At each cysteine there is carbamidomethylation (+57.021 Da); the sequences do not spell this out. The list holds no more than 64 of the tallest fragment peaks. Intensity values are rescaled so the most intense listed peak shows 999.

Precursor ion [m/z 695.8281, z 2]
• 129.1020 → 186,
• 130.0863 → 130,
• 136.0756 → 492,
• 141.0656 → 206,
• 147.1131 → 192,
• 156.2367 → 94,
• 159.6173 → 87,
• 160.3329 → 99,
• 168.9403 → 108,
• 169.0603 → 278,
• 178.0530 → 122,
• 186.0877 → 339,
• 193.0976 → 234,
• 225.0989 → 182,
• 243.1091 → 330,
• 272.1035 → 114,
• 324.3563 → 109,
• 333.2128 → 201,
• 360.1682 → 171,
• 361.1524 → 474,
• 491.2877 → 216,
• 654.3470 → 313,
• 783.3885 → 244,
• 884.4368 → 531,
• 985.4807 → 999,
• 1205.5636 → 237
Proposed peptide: ANGYTTEYSASVK
Chance of being right: 0.99
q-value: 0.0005
Neutral mass: 1389.642 Da
Order taken from the database: A1-N2, S9-A10, S11-V12
Matched peaks:
129.1020 y1-18
130.0863 y1-17
136.0756 immonium Y
147.1131 y1
169.0603 b2-17
186.0877 b2
225.0989 b3-18
243.1091 b3
333.2128 y3
491.2877 y5
654.3470 y6
783.3885 y7
884.4368 y8
985.4807 y9
1205.5636 y11

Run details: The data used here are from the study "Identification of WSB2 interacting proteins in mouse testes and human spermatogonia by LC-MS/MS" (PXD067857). The study covers Homo sapiens and Mus musculus. Sample conditions: material: testis lysate; treatment: control IgG pull-down. enzyme=trypsin. Instrument = Orbitrap Fusion Lumos. Multiply charged fragments may be listed at their singly charged m/z, since the data were charge-deconvoluted.